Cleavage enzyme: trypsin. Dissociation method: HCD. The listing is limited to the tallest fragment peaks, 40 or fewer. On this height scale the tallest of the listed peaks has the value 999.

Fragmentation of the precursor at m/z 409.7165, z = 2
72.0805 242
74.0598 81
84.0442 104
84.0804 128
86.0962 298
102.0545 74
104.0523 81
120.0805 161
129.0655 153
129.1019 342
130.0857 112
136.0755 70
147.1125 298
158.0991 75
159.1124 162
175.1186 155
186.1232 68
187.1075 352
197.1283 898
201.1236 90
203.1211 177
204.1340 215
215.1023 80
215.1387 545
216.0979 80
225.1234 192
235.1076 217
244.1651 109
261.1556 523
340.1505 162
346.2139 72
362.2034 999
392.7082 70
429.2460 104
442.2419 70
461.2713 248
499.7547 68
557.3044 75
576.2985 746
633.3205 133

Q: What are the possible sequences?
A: EIDVTGGK (confident, 99%)

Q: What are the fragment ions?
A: y4+ (362.20); y6+ (576.30); a2+ (215.14); y3+ (261.16); y2-NH3+ (187.11); y1-H2O+ (129.10); imm L/I (86.10); y1+ (147.11); y5+ (461.27); imm V (72.08); y2+ (204.13); b2-H2O+ (225.12); b3-H2O+ (340.15); imm K-NH3 (84.08); y1-NH3+ (130.09); imm E-H2O (84.04); VT internal (201.12); imm T (74.06); DV internal (215.10); TGG internal (216.10); a1+ (102.05); y2-H2O+ (186.12)

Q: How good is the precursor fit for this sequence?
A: The theoretical m/z is 409.7164, which gives an error of +0.4 ppm.

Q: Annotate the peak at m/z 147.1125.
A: m/z 147.1125 represents y1+, namely the last residue (K), charge 1+.

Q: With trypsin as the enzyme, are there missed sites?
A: Zero missed sites.